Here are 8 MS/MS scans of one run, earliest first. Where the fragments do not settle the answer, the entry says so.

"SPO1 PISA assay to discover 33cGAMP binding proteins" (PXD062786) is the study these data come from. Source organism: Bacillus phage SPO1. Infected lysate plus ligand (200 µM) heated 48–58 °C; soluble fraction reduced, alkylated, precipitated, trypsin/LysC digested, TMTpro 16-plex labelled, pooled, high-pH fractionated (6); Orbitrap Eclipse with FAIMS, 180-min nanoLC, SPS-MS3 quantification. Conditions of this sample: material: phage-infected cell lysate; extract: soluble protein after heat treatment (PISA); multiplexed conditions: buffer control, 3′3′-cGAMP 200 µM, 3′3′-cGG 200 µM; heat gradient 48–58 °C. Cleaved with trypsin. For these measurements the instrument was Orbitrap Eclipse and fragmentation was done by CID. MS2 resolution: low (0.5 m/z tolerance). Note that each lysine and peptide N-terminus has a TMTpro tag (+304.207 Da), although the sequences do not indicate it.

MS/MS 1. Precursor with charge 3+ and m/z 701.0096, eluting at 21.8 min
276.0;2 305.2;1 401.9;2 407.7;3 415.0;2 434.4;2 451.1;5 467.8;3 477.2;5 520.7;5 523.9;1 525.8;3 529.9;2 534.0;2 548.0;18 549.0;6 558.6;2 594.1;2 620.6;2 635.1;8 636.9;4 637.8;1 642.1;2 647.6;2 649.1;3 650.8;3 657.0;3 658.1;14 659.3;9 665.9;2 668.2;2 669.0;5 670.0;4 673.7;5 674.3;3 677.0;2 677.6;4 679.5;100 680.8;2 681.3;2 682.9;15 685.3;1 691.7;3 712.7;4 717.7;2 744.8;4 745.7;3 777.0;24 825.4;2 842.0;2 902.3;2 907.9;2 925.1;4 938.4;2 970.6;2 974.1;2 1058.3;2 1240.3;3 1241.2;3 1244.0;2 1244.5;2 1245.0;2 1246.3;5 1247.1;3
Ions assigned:
548.0 → y2 +PK
407.7 → y4++ +HE
650.8 → y9++
712.7 → b10++
777.0 → b11++ +E
520.7 → b6-H2O++
635.1 → b9-H2O++
658.1 → a3
549.0 → y2 M+1
First choice: M(diox)MSDQEAASHEPK
Estimated probability: 65%
Alternative assignments: MM(diox)SDQEAASHEPK, 25%
The fragments leave the site open.

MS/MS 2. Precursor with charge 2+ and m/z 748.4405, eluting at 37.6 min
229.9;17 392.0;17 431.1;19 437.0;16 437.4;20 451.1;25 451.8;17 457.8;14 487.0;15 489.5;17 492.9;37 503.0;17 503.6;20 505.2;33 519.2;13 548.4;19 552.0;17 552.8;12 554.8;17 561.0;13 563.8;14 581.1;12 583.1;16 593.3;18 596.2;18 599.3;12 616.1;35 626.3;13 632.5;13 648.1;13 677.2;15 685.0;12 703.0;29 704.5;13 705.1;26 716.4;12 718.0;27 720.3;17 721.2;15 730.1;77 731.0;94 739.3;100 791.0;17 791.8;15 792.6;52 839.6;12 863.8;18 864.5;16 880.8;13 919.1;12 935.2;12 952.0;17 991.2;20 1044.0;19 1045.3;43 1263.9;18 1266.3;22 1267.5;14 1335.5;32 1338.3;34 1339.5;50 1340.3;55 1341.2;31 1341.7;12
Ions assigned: -
First choice: unassigned

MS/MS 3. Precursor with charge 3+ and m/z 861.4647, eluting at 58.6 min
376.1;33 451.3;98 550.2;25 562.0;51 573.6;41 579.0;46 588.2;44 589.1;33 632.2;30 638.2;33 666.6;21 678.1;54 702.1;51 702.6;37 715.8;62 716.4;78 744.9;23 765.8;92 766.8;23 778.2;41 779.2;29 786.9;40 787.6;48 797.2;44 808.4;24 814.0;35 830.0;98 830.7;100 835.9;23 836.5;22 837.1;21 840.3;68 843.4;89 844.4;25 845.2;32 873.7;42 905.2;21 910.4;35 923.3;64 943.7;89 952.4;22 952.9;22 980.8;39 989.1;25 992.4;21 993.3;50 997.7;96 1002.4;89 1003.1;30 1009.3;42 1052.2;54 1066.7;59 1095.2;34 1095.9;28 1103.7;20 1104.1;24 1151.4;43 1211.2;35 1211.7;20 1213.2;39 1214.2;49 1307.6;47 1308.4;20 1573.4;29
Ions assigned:
451.3 → y1 +K
579.0 → y2 +Q
678.1 → y3 +V
923.3 → y6 +SGT
1052.2 → y7 +E
1151.4 → y8 +V
1307.6 → y10 +GV
1573.4 → y12 +HE
787.6 → y12++
837.1 → y13++ +V
997.7 → y16++ +GQH
1104.1 → y18++ +PN(deam)
376.1 → b1 +A
588.2 → b3 +PN(deam)
910.4 → b6 +GQH
1009.3 → b7 +V
573.6 → b8++ +H
638.2 → b9++ +E
666.6 → b10++ +G
716.4 → b11++ +V
765.8 → b12++ +V
830.7 → b13++ +E
873.7 → b14++ +S
952.9 → b16++ +GT
1002.4 → b17++ +V
1066.7 → b18++ +Q
905.2 → y14++ or y6-H2O
989.1 → y16-H2O++ or y16-NH3++
First choice: APN(deam)GQHVHEGVVESGTVQK
Estimated probability: 95%
Molecular formula: C99[13C]14H182N28[15N]4O36
Calculated monoisotopic mass: 2581.3746 Da

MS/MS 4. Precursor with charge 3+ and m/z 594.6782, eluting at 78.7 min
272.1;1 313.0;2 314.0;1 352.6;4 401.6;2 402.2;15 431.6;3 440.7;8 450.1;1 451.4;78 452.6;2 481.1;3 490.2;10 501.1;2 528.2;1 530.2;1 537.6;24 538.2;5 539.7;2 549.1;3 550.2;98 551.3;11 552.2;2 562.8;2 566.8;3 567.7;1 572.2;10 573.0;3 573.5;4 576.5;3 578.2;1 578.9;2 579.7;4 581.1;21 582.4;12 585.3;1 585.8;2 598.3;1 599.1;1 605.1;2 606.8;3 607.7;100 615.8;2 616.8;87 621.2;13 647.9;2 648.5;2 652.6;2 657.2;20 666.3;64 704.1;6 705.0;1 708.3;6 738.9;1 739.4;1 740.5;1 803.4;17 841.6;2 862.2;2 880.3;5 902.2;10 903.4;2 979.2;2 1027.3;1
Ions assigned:
550.2 → y2 +VK
621.2 → y3 +A
708.3 → y4 +S
880.3 → y6 +N(deam)G
440.7 → y6++
490.2 → y7++ +V
605.1 → b3 +DGQ
704.1 → b4 +V
803.4 → b5 +V
402.2 → b5++
902.2 → b6 +V
537.6 → b8++ +N(deam)G
581.1 → b9++ +S
616.8 → b10++ +A
666.3 → b11++ +V
431.6 → y6-H2O++
481.1 → y7-H2O++
572.2 → b9-H2O++
607.7 → b10-H2O++
657.2 → b11-H2O++
451.4 → b6++ or y1
551.3 → y2 M+1
705.0 → b4 M+1
903.4 → b6 M+1
First choice: DGQVVVN(deam)GSAVK
Estimated probability: 90%
Molecular formula: C65[13C]14H134N16[15N]4O25
Calculated monoisotopic mass: 1781.0180 Da

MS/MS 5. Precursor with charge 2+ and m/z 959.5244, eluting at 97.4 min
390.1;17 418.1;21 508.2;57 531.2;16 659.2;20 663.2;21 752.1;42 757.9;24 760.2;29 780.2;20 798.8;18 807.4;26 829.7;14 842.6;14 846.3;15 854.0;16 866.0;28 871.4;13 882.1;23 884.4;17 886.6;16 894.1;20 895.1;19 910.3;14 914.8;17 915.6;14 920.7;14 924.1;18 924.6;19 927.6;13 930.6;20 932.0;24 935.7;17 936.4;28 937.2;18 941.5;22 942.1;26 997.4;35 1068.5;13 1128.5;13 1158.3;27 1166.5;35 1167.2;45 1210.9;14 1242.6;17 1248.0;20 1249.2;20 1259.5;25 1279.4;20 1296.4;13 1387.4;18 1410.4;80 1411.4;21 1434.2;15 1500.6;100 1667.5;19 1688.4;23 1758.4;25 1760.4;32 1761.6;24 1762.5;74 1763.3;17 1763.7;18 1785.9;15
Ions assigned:
508.2 → y2 +GK
752.1 → y4 +EN(deam)
1158.3 → y7 +YQD
1259.5 → y8 +T
1387.4 → y9 +Q
1500.6 → y10 +I
418.1 → b1 +I
531.2 → b2 +I
659.2 → b3 +Q
760.2 → b4 +T
1166.5 → b7 +YQD
1410.4 → b9 +EN(deam)
390.1 → a1
1411.4 → b9 M+1
First choice: IIQTYQDEN(deam)GK
Estimated probability: 95%
Molecular formula: C72[13C]14H138N16[15N]4O28
Calculated monoisotopic mass: 1917.0341 Da

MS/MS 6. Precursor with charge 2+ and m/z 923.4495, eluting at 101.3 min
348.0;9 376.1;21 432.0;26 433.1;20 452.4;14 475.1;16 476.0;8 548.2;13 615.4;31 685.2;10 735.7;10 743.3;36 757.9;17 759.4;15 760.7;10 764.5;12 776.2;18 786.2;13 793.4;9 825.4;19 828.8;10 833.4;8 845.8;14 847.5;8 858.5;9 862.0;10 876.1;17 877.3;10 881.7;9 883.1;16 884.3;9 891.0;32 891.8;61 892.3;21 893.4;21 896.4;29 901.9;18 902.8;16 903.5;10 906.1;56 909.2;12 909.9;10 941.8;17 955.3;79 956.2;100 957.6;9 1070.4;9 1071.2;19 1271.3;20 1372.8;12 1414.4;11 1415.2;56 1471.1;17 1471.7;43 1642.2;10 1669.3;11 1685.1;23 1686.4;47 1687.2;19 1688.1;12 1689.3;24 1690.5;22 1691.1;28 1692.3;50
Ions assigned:
432.0 → y3 +WAR
955.3 → y8
1070.4 → y9 +D
735.7 → y13++
376.1 → b1 +A
475.1 → b2 +V
776.2 → b5 +TSI
1414.4 → b11
348.0 → a1
548.2 → a3
First choice: AVTSIDGM(diox)TSDWAR
Estimated probability: 35%
Alternative assignments: anything else, 65%

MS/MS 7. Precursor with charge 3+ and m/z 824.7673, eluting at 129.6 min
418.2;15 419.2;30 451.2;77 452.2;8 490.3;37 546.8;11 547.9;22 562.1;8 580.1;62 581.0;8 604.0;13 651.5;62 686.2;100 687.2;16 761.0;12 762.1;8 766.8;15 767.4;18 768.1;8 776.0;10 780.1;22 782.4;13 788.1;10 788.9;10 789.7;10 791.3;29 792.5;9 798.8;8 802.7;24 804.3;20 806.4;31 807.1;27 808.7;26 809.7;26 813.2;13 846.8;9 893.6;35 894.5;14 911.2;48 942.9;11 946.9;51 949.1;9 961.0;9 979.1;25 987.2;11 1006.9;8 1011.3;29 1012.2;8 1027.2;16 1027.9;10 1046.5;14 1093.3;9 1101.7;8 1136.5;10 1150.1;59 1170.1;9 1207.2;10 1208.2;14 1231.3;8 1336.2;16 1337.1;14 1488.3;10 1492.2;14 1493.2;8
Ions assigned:
451.2 → y1 +K
580.1 → y2 +E
893.6 → y12++
979.1 → y14++ +GI
1027.9 → y15++ +P
419.2 → b1 +N
686.2 → b4 +PGI
846.8 → b12++
911.2 → b13++ +E
946.9 → b14++ +A
1011.3 → b15++ +E
651.5 → y3 or b9++
452.2 → y1 M+1
581.0 → y2 M+1
687.2 → b4 M+1
First choice: NPGIPYENIM(diox)VQEAEK
Estimated probability: 80%
Alternative assignments: anything else, 20%

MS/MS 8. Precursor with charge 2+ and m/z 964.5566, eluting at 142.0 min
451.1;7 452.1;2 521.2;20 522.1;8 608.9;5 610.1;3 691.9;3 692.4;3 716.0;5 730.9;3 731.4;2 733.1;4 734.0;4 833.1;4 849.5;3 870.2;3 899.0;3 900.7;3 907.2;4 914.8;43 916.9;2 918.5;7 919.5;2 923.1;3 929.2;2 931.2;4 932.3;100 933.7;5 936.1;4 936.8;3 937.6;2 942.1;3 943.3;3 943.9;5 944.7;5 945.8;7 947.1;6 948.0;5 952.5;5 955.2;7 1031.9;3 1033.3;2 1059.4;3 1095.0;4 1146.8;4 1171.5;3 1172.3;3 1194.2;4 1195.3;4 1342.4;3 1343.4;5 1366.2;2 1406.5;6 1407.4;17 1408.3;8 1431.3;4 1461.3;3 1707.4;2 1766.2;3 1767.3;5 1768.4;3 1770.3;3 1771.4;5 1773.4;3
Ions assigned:
451.1 → y1 +K
521.2 → b2 +TD
733.1 → b4 +PD
1171.5 → b8
452.1 → y1 M+1
522.1 → b2 M+1
First choice: TDPDVIILM(ox)TGK via the M+1 peak
Estimated probability: 30%
Alternative assignments: anything else, 70%